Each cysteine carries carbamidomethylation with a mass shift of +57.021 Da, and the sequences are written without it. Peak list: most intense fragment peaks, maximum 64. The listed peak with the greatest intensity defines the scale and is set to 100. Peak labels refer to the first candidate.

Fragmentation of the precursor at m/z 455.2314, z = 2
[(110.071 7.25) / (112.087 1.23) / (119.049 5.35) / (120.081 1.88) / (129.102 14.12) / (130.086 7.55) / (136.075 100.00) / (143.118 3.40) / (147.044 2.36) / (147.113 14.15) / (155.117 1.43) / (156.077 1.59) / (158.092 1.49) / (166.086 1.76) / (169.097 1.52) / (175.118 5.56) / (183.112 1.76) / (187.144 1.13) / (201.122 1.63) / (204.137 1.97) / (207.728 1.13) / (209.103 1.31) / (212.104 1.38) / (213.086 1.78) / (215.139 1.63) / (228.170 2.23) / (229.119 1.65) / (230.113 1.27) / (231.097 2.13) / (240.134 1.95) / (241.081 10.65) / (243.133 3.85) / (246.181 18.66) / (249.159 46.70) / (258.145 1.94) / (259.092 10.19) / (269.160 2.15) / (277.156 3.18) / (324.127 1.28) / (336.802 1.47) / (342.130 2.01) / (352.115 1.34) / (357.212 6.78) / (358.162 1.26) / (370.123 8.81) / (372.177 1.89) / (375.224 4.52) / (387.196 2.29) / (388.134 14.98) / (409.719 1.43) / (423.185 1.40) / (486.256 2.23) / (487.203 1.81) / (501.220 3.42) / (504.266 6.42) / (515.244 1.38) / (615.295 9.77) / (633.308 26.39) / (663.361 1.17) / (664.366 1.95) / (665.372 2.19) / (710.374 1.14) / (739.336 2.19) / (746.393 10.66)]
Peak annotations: 129.102 y1-H2O, 130.086 y1-NH3, 136.075 Imm-Y, 147.113 y1, 201.122 int. EV-CO, 215.139 int. IE-CO, 228.170 y2-H2O, 229.119 int. EV, 231.097 int. EE-CO, 241.081 int. EE-H2O, 243.133 int. IE, 246.181 y2, 249.159 a2, 259.092 int. EE, 277.156 b2, 357.212 y3-H2O, 358.162 int. EEV, 370.123 int. EEE-H2O, 372.177 int. IEE, 375.224 y3, 388.134 int. EEE, 486.256 y4-H2O, 487.203 int. EEEV, 501.220 int. IEEE, 504.266 y4, 615.295 y5-H2O, 633.308 y5, 746.393 y6
Likeliest peptide: YIEEEVK (98%)
Mods: none | Molecular formula: C41H64N8O15 | Calculated mass: 908.4491 Da | Precursor mass error: -1.0 ppm | Bonds covered: 6 of 6 | Neutral mass: 908.448 Da | Termini: one end was not made by the enzyme

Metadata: Digestion was done with trypsin. Peptides were fragmented with HCD and the spectra were recorded on Q Exactive.